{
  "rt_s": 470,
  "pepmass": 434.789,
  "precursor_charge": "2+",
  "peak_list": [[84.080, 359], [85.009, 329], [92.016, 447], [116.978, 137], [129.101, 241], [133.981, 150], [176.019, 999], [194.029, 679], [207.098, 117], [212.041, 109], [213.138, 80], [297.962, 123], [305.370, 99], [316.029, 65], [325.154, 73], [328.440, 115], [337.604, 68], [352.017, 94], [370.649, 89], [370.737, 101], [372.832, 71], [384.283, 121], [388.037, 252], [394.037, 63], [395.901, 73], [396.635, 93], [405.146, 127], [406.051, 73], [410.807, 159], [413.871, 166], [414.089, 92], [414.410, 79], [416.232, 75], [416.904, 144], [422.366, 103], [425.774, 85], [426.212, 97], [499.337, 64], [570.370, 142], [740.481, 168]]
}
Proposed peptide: KGIAVKPR (confidence 90%)
PTMs: none
Elemental formula: C39H73N13O9
Monoisotopic mass: 867.5654 Da
Intensity explained: 12%
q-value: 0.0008
Protein match: procollagen-proline 4-dioxygenase (L484_011286, W9SGN4)
Residues: 199-206
Precursor neutral mass: 867.563 Da
Order not fixed by the main ion series: G2-I3, V5-R8
Peaks accounted for: 499.34 y(4), 570.37 y(5), 740.48 y(7), 370.74 y(7)^2, 84.08 imm. K-17

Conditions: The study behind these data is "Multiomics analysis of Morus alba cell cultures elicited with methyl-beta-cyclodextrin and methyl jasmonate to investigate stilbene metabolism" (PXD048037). Origin (species): Morus alba. The digest was prepared with trypsin. Mass spectrometer: 6550 iFunnel Q-TOF LC/MS. Fragmentation method: CID.